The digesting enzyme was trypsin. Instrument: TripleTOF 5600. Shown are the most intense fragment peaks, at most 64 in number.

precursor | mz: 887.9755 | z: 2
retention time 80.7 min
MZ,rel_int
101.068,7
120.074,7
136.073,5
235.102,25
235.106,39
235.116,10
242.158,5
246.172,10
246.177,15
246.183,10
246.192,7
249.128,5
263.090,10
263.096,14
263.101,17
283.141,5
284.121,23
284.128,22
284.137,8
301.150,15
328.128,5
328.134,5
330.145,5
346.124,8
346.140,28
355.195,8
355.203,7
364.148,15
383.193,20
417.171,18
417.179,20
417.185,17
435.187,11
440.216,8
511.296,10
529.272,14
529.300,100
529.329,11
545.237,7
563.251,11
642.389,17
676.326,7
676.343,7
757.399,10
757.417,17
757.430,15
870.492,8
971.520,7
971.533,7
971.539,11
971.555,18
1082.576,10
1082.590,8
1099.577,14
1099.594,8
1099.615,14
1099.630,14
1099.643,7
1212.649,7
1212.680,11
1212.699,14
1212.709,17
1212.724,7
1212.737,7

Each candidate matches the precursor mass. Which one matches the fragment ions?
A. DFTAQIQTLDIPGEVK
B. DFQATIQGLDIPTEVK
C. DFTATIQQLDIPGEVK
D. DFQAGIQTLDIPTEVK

The answer is A. Series b and y, matched ions: 13 for A, 7 for B, 8 for C and 2 for D.

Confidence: 99%
Peak identities:
m/z 235.106: a2
m/z 246.183: y2
m/z 263.101: b2
m/z 283.141: int(TAQ-H2O)
m/z 284.121: int(PGE)
m/z 301.150: int(TAQ)
m/z 346.140: b3-H2O
m/z 364.148: b3
m/z 383.193: int(DIPG)
m/z 417.179: b4-H2O
m/z 435.187: b4
m/z 511.296: y5-H2O
m/z 529.300: y5
m/z 545.237: b5-H2O
m/z 563.251: b5
m/z 642.389: y6
m/z 676.326: b6
m/z 757.417: y7
m/z 870.492: y8
m/z 971.539: y9
m/z 1082.576: y10-NH3
m/z 1099.594: y10
m/z 1212.680: y11